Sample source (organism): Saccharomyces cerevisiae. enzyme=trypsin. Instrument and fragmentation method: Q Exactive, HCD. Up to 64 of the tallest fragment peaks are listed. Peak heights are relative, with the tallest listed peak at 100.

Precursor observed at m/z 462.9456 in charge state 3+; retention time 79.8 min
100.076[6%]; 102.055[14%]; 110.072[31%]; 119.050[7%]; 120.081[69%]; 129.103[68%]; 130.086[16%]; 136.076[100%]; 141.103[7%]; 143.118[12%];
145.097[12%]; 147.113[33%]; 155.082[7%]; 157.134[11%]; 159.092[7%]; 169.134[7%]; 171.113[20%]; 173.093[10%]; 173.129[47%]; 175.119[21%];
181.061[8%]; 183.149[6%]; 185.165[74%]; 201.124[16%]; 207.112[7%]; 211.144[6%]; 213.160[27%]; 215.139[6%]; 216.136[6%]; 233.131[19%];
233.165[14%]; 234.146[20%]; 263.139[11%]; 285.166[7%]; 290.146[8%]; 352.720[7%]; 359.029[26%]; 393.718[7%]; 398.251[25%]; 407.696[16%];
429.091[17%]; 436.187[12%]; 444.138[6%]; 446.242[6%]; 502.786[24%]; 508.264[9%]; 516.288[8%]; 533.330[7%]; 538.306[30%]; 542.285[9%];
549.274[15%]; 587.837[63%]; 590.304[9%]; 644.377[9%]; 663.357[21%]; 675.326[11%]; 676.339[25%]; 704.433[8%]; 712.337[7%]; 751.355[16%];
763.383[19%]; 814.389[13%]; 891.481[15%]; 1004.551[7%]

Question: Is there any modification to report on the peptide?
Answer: Nope.

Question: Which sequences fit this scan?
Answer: VIVALKDDVSLSK
Probability correct: 99%

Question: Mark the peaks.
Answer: 185.165: a2+, 129.103: y1-H2O+, 587.837: y11++, 147.113: y1+, 538.306: y10++, 213.160: b2+, 502.786: y9++, 234.146: y2+, 763.383: y7+, 130.086: y1-NH3+, 891.481: y8+, 644.377: y12++, 533.330: y5+, 216.136: y2-H2O+, 446.242: y8++

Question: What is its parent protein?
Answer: Vacuolar import and degradation protein 27 (VID27, P40157), residues 747 to 759.

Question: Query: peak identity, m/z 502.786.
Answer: The ion y9++ accounts for m/z 502.786: the last 9 residues (LKDDVSLSK), charge 2+.

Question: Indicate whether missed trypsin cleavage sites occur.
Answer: Yes; the enzyme missed 1, after K6.